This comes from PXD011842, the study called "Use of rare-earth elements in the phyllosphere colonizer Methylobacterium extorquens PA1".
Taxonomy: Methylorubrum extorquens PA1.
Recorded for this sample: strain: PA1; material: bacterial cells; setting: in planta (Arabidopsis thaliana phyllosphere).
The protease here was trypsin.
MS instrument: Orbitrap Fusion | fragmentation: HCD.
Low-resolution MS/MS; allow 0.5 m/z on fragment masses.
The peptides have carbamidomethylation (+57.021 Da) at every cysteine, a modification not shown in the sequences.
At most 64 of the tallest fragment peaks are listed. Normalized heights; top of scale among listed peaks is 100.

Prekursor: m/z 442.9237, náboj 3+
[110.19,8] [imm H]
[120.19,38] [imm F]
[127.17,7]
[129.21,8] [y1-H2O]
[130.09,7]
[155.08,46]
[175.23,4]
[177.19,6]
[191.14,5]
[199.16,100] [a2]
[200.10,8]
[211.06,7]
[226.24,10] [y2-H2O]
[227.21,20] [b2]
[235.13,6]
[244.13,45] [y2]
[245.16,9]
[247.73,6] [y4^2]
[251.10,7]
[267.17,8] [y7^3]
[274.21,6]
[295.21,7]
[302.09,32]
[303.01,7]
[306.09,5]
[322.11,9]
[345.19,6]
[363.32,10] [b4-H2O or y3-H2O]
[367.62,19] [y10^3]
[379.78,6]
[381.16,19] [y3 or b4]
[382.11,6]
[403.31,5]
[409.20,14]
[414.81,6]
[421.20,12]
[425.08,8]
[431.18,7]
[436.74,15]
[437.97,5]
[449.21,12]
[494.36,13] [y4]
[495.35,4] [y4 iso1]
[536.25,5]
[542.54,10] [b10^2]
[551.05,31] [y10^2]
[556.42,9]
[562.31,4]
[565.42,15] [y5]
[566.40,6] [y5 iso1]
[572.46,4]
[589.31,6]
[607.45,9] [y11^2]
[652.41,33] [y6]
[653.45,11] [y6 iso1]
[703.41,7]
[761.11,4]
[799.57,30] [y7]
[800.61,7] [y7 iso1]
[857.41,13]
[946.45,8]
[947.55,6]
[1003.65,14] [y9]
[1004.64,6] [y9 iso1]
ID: LLPGFFSAIHPK, 0.99
Modified residues: none | Elemental formula: C66H99N15O14 | Monoisotopic mass: 1325.7496 Da | Neutral mass: 1325.749 Da